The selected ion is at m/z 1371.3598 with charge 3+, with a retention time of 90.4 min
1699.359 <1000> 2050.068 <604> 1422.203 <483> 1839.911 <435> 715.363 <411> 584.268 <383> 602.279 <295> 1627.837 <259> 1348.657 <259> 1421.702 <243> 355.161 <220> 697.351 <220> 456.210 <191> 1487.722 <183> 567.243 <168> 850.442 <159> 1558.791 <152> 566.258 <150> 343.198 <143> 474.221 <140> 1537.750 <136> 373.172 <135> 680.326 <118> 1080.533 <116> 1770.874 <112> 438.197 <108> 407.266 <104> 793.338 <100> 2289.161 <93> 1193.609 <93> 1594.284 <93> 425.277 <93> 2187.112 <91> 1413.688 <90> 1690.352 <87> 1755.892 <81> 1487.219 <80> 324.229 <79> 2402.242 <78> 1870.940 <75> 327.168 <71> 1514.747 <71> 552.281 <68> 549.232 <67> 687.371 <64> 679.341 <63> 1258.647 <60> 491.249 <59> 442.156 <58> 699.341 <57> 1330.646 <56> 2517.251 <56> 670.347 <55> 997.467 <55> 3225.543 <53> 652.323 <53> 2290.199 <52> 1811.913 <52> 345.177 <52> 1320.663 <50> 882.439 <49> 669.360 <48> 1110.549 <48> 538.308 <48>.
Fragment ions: 324.23: int IPI, 343.20: int ITQ, 345.18: a(4), 355.16: b(4)-H2O, 373.17: b(4), 425.28: int PILT, 442.16: int PNDD, 456.21: b(5)-H2O, 474.22: b(5), 491.25: int IYVD, 552.28: y(4), 584.27: b(6)-H2O, 602.28: b(6), 687.37: a(7), 697.35: b(7)-H2O, 715.36: b(7), 850.44: y(7), 1080.53: y(9), 1193.61: y(10), 1258.65: y(22)^2, 1413.69: y(12), 1421.70: y(25)^2, 1422.20: y(25)^2 13C, 1487.22: y(26)^2, 1487.72: y(26)^2 13C, 1514.75: y(13), 1537.75: y(27)^2, 1558.79: b(29)-NH3^2, 1594.28: y(28)^2, 1627.84: y(14), 1690.35: y(30)-H2O^2, 1699.36: y(30)^2, 1755.89: y(31)^2, 1839.91: y(16), 2050.07: y(18), 2187.11: y(19)
Peptide call: DGSITQIPILTMPNDDITHPIPDLTGYITEGQIYVDR
Confidence in the match: confident
Intensity explained: 76% | Bonds covered: 19 of 36 | Measured neutral mass: 4111.058 Da | Order taken from the database: D1-I4, P8-I9, P13-D15, D16-T18, P20-I21, P22-D23, G26-Y27, T29-E30, G31-I33, Y34-R37

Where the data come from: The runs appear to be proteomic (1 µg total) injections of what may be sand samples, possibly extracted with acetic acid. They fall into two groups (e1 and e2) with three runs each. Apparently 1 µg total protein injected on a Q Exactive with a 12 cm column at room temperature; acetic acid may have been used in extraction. Proteolysis: trypsin. Precursors were fragmented using HCD.